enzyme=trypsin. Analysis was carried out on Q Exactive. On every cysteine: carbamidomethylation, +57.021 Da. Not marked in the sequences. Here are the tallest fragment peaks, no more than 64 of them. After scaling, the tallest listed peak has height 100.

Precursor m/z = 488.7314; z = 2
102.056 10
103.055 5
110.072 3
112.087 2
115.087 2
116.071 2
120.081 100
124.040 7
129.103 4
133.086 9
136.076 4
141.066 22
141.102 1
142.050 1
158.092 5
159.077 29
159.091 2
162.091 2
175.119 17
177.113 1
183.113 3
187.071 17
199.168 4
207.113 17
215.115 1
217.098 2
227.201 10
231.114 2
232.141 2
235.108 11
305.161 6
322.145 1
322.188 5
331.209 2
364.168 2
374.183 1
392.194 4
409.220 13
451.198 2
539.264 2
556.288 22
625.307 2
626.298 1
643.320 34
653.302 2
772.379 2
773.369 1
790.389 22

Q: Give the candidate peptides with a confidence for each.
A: GEFSFSFR
Chance of being right: 99%

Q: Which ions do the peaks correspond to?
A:
m/z 175.119: y1 +R
m/z 322.188: y2 +F
m/z 409.220: y3 +S
m/z 556.288: y4 +F
m/z 643.320: y5 +S
m/z 790.389: y6 +F
m/z 187.071: b2 +GE
m/z 158.092: y1-NH3
m/z 305.161: y2-NH3
m/z 392.194: y3-NH3
m/z 539.264: y4-NH3
m/z 625.307: y5-H2O
m/z 626.298: y5-NH3
m/z 772.379: y6-H2O
m/z 773.369: y6-NH3
m/z 159.077: a2
m/z 207.113: int FS-CO
m/z 217.098: int FS-H2O
m/z 235.108: int FS
m/z 102.056: imm(E)
m/z 112.087: imm(R-NH3)
m/z 120.081: imm(F)

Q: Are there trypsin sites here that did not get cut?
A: There are none.

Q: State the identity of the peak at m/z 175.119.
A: m/z 175.119 = y1; the last residue (R), charge 1+.